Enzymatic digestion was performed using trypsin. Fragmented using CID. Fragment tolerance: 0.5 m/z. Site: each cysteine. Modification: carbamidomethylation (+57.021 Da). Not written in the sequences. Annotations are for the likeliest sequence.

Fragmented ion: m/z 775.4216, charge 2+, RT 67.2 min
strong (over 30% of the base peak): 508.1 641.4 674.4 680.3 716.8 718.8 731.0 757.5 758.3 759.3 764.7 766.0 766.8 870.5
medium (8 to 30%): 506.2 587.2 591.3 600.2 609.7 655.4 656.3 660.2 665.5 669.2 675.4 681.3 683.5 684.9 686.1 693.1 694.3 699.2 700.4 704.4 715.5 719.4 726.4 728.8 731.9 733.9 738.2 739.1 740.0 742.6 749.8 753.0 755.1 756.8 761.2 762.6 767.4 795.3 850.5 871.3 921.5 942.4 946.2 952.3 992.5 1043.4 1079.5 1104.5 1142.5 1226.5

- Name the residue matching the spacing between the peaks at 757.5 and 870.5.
  The step is 113.0; leucine or isoleucine (L/I) has residue mass 113.1 and matches it.

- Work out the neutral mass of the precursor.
  It is 1548.829 Da, since (m/z − 1.00728) × 2 gives that value.

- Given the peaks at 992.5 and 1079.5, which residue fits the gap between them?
  The spacing of 87.0 matches serine (S), whose residue mass is 87.0.

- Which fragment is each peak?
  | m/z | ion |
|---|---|
| 674.4 | b13++ |
| 680.3 | y6 |
| 681.3 | y6 isotope |
| 700.4 | b7 |
| 718.8 | y14++ |
| 731.0 | b14++ |
| 757.5 | b8 |
| 766.0 | p-H2O++ |
| 850.5 | y8 |
| 870.5 | b9 |
| 871.3 | b9 isotope |
| 921.5 | y9 |
| 992.5 | y10 |
| 1079.5 | y11 |
| 1104.5 | b11 |
| 1226.5 | y12 |

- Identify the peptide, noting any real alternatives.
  {"IPLFSAAGLPHNEIA": "99%"}

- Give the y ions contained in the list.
  y6, y8, y9, y10, y11, y12 and y14.